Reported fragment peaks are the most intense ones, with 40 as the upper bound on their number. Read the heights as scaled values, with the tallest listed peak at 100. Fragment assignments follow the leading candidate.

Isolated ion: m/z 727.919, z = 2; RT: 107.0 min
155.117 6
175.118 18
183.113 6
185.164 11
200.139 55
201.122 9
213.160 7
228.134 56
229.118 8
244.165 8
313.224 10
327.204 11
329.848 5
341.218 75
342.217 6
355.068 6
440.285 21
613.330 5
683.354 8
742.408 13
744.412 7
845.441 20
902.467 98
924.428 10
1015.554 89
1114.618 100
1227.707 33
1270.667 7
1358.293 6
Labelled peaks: {"175.118": "y1 +R", "845.441": "y7", "902.467": "y8 +G", "1015.554": "y9 +I", "1114.618": "y10 +V", "1227.707": "y11 +I", "228.134": "b2 +NL", "341.218": "b3 +I", "440.285": "b4 +V", "613.330": "y5-NH3", "200.139": "a2", "313.224": "a3", "185.164": "int. IV-CO", "213.160": "int. IV"}
Sequences that fit:
1) NLIVIGTNNEIVR	99%
Calculated monoisotopic mass: 1453.8253 Da | Explained intensity: 84% | Source protein: Uncharacterized protein aq_2175 (aq_2175, O67924) | Order not fixed by the main ion series: N1-L2, T7-V12

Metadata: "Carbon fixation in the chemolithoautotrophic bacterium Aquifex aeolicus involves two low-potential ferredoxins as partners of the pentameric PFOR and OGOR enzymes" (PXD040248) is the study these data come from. The sample comes from Aquifex aeolicus. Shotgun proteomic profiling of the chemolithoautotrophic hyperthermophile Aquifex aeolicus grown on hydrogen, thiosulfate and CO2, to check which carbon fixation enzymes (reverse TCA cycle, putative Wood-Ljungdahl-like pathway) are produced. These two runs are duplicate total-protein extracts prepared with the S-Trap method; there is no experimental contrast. Conditions of this sample: strain: VF5; material: cells; medium: SME mineral medium with H2/CO2 and thiosulfate; time: late exponential phase; extract: soluble fraction. Enzyme used for proteolysis: trypsin. Spectra from Q Exactive, fragmentation method HCD.